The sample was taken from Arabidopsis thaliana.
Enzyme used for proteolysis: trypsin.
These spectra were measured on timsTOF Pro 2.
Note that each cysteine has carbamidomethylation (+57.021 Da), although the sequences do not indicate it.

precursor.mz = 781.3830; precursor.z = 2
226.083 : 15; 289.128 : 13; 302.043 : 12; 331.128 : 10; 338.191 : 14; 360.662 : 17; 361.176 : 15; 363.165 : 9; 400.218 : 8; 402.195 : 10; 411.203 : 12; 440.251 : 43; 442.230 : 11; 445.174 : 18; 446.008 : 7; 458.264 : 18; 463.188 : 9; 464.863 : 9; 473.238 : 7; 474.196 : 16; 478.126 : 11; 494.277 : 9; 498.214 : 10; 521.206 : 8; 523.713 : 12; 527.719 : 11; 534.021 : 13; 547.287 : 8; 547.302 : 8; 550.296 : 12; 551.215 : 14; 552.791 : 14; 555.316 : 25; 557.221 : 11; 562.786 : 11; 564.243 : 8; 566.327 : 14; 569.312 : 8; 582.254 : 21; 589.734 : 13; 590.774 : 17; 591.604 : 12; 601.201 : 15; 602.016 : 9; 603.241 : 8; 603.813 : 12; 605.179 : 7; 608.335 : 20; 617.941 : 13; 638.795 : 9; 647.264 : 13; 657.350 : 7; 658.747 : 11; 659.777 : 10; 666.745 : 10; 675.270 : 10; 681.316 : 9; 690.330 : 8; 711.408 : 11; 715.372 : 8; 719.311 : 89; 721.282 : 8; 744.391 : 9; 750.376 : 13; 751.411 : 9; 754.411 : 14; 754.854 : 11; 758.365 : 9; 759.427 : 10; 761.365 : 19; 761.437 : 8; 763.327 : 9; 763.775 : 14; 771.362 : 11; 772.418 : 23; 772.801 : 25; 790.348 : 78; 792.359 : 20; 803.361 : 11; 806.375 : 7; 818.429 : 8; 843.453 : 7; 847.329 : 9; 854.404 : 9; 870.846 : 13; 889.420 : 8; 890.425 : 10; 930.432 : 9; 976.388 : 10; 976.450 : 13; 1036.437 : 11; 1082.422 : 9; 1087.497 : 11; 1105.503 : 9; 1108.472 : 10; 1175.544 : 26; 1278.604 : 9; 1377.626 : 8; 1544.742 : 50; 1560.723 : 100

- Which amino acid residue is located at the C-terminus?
  Arginine, R.

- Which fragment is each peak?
  y4 521.206; y6 719.311; y7 790.348; y8 889.420; y9 976.450; y11 1175.544; y12^2+ 638.795; y13 1377.626; b5 458.264; b8 772.418; b9 843.453; b5-H2O 440.251; b8-H2O 754.411; internal TTAQ 402.195

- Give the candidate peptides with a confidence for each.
  AITTAQSVAPTACDR
Conf.: 99%
Other contenders: none

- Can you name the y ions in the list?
  y4, y6, y7, y8, y9, y11, y12 and y13.